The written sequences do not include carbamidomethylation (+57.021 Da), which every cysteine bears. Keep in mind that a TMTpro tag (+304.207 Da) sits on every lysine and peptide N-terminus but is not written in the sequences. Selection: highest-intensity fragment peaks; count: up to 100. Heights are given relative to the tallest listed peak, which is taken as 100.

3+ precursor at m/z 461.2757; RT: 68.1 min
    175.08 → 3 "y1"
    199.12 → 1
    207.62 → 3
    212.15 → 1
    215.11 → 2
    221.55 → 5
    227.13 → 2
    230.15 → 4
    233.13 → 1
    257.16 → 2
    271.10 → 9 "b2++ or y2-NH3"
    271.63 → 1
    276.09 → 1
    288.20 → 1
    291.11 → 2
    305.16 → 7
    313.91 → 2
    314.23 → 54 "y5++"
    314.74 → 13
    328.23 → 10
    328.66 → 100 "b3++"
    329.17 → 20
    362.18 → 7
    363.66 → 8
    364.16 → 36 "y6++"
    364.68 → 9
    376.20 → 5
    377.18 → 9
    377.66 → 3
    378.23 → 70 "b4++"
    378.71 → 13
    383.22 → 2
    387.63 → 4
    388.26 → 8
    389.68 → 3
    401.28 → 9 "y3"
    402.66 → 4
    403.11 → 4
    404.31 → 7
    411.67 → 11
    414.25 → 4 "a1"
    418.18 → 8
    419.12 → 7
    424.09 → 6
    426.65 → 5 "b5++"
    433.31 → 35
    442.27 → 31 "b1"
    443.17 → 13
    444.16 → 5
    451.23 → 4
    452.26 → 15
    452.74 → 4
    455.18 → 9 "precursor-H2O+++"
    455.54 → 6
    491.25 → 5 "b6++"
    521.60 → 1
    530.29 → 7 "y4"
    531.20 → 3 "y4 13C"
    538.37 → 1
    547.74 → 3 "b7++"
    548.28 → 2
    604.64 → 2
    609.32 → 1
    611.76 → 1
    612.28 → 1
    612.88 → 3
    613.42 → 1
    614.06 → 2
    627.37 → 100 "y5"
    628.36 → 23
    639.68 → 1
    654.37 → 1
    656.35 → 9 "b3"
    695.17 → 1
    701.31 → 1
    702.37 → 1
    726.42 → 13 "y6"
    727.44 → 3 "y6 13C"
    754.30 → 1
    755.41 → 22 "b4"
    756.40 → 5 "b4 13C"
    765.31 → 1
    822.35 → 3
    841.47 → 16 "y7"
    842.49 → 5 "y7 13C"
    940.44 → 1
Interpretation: HVDVPELLR (99%)
Molecular formula: C56[13C]7H105N15[15N]2O17
Calculated mass: 1380.8050 Da
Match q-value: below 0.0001
Observed mass: 1380.805 Da

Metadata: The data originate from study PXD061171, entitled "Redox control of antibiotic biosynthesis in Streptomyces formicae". Origin (species): Streptomyces formicae. Sample conditions: material: whole-cell biomass; medium: SFM agar; time: 5 days growth. Proteolysis: trypsin. The mass spectrometer used was Orbitrap Eclipse, with CID as the fragmentation method. Fragment masses are of low resolution, good to about 0.5 m/z.